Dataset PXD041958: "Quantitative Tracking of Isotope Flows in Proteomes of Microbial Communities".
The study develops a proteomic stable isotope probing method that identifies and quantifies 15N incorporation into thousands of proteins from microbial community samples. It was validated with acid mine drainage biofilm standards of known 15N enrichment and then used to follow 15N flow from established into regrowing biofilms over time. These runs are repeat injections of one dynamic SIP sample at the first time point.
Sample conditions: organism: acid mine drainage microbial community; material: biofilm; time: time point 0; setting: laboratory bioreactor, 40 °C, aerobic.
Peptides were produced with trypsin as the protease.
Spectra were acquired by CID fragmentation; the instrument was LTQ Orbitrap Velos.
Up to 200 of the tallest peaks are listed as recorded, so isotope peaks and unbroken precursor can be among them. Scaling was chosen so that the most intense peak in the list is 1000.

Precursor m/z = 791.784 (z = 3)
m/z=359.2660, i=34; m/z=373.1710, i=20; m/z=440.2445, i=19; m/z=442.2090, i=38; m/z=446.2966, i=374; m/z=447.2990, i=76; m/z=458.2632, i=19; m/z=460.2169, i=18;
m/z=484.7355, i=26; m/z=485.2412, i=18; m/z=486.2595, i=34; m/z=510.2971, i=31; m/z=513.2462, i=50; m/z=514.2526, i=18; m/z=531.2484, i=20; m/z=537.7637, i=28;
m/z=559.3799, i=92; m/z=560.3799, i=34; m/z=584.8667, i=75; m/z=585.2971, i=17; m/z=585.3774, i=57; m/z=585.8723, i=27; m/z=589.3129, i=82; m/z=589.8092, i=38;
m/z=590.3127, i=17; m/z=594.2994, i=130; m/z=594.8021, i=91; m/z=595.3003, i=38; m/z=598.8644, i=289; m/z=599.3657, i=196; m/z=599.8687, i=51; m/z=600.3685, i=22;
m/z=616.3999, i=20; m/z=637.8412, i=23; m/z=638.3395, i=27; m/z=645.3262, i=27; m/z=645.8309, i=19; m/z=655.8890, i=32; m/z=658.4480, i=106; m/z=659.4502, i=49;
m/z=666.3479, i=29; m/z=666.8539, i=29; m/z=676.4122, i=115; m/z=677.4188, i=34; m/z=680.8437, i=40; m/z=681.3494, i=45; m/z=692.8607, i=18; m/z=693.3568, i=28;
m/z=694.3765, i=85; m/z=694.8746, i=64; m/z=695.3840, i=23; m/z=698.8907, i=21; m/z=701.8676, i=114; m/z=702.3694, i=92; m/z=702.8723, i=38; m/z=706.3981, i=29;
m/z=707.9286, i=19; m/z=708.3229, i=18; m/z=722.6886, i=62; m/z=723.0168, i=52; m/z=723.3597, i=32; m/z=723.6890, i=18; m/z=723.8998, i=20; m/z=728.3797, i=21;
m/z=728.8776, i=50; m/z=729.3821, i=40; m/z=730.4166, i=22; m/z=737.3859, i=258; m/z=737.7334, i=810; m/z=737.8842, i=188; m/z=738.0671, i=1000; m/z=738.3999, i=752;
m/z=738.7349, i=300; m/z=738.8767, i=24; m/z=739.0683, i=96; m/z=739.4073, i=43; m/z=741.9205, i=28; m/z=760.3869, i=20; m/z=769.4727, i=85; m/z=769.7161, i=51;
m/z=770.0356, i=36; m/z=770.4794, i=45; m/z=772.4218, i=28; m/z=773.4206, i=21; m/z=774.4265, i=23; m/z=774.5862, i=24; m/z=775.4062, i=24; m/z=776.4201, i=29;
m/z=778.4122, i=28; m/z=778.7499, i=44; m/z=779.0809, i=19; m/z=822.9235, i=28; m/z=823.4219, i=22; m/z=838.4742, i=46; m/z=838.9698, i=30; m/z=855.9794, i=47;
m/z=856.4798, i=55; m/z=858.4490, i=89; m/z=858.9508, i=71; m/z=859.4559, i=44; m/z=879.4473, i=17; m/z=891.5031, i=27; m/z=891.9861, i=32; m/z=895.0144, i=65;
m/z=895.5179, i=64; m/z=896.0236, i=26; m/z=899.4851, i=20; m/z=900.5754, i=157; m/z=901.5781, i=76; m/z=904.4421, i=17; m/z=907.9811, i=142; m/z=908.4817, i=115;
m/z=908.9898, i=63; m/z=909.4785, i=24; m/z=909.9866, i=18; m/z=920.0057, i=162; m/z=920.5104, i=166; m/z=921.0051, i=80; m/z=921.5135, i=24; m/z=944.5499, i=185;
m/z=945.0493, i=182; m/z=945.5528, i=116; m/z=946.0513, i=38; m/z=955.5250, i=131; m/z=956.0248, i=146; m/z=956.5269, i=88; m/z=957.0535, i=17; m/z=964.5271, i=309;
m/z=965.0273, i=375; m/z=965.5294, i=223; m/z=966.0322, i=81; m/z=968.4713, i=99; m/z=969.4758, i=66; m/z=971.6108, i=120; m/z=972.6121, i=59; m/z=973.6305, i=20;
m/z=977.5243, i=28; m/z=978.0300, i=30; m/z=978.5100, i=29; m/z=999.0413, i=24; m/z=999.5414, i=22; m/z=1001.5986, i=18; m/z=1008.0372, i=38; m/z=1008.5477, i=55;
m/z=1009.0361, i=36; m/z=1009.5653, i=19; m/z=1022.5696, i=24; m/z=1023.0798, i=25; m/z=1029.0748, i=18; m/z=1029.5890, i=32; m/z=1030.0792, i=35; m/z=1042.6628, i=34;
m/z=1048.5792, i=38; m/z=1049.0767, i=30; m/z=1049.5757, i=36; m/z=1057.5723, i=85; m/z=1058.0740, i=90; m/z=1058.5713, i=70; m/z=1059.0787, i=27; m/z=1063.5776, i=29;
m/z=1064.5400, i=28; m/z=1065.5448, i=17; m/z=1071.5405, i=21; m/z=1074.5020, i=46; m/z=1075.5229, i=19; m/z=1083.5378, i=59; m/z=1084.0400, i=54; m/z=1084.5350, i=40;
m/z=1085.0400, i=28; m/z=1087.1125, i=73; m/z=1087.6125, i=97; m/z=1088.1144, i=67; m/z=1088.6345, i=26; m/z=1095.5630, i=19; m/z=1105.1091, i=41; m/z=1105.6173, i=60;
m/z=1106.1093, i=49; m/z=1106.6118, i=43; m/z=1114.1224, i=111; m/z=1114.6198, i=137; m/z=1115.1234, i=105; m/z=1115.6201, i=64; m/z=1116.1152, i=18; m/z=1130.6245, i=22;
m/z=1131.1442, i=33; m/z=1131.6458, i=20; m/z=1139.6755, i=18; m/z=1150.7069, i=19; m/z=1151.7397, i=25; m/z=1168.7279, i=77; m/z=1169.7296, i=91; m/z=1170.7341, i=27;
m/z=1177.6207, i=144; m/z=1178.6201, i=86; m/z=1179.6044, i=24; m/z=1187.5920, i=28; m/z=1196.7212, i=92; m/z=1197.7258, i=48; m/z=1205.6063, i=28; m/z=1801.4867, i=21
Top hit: ISDGIVIDHINPGAALEVLSVLK
P(correct): 99%
Modified residues: none; Share of listed intensity explained: 52%; Cleavages seen: 19 of 22; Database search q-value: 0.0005
Fragment matches: 359.2660 y3 | 446.2966 y4 | 559.3799 y5 | 658.4480 y6 | 900.5754 y8 | 971.6108 y9 | 1196.7212 y12 | 598.8644 y12^2 | 655.8890 y13^2 | 838.4742 y16^2 | 895.0144 y17^2 | 944.5499 y18^2 | 1029.5890 y20^2 | 1087.1125 y21^2 | 1130.6245 y22^2 | 373.1710 b4 | 486.2595 b5 | 1063.5776 b10 | 1177.6207 b11 | 589.3129 b11^2 | 637.8412 b12^2 | 666.3479 b13^2 | 701.8676 b14^2 | 737.3859 b15^2 | 858.4490 b17^2 | 907.9811 b18^2 | 964.5271 b19^2 | 1008.0372 b20^2 | 1057.5723 b21^2 | 1114.1224 b22^2 | 769.4727 y7-H2O | 692.8607 b14-H2O^2 | 693.3568 b14-NH3^2 | 728.3797 b15-H2O^2 | 728.8776 b15-NH3^2 | 955.5250 b19-H2O^2 | 999.0413 b20-H2O^2 | 1048.5792 b21-H2O^2 | 1105.1091 b22-H2O^2 | 458.2632 a5 | 447.2990 y4 M+1 | 560.3799 y5 M+1 | 589.8092 b11^2 M+1 | 590.3127 b11^2 M+2 | 599.3657 y12^2 M+1 | 599.8687 y12^2 M+2 | 600.3685 y12^2 M+3 | 638.3395 b12^2 M+1 | 659.4502 y6 M+1 | 666.8539 b13^2 M+1 | 702.3694 b14^2 M+1 | 702.8723 b14^2 M+2 | 729.3821 b15-NH3^2 M+1 | 737.8842 b15^2 M+1 | 770.4794 y7-H2O M+1 | 838.9698 y16^2 M+1 | 858.9508 b17^2 M+1 | 859.4559 b17^2 M+2 | 895.5179 y17^2 M+1 | 896.0236 y17^2 M+2 | 901.5781 y8 M+1 | 908.4817 b18^2 M+1 | 908.9898 b18^2 M+2 | 945.0493 y18^2 M+1 | 945.5528 y18^2 M+2 | 946.0513 y18^2 M+3 | 956.0248 b19-H2O^2 M+1 | 956.5269 b19-H2O^2 M+2 | 965.0273 b19^2 M+1 | 965.5294 b19^2 M+2 | 966.0322 b19^2 M+3 | 972.6121 y9 M+1 | 999.5414 b20-H2O^2 M+1 | 1008.5477 b20^2 M+1 | 1049.0767 b21-H2O^2 M+1 | 1049.5757 b21-H2O^2 M+2 | 1058.0740 b21^2 M+1 | 1058.5713 b21^2 M+2 | 1059.0787 b21^2 M+3 | 1087.6125 y21^2 M+1 | 1088.1144 y21^2 M+2 | 1105.6173 b22-H2O^2 M+1 | 1106.1093 b22-H2O^2 M+2 | 1106.6118 b22-H2O^2 M+3 | 1114.6198 b22^2 M+1 | 1115.1234 b22^2 M+2 | 1115.6201 b22^2 M+3 | 1178.6201 b11 M+1 | 1197.7258 y12 M+1